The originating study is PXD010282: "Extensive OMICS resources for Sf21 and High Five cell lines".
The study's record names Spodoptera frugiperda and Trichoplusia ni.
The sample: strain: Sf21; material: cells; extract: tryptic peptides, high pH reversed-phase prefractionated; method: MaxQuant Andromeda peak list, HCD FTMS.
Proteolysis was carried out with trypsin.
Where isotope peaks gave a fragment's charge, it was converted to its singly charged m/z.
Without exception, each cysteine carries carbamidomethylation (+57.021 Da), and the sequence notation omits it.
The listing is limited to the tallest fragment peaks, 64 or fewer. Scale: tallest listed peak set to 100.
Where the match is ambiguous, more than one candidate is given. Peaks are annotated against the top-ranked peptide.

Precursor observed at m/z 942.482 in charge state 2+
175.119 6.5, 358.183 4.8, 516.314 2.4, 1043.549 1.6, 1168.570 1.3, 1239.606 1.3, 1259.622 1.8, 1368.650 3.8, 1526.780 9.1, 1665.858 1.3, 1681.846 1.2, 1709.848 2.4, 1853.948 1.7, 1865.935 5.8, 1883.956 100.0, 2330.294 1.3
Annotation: 175.119 -> y1 | 358.183 -> b3 | 516.314 -> y4 | 1043.549 -> y9 | 1168.570 -> b11 | 1239.606 -> b12 | 1259.622 -> y11 | 1368.650 -> b13 | 1526.780 -> y14 | 1665.858 -> y15-NH3 | 1681.846 -> a16 | 1709.848 -> b16 | 1883.956 -> p
Candidate sequences:
#1 SNRPGLSEQQAAEVLER, 90%
Mods: none
Monoisotopic mass: 1882.9497 Da
Intensity explained: 94%
Backbone bonds with an ion: 7 of 16
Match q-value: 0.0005
Source protein: SFRICE_013382 (SFRICE_013382, A0A2H1VTD8)
Taxon: Spodoptera frugiperda
Measured neutral mass: 1882.949 Da
Residues the ladder does not order: S1-R3, P4-L6, S7-E8, Q9-A11, V14-E16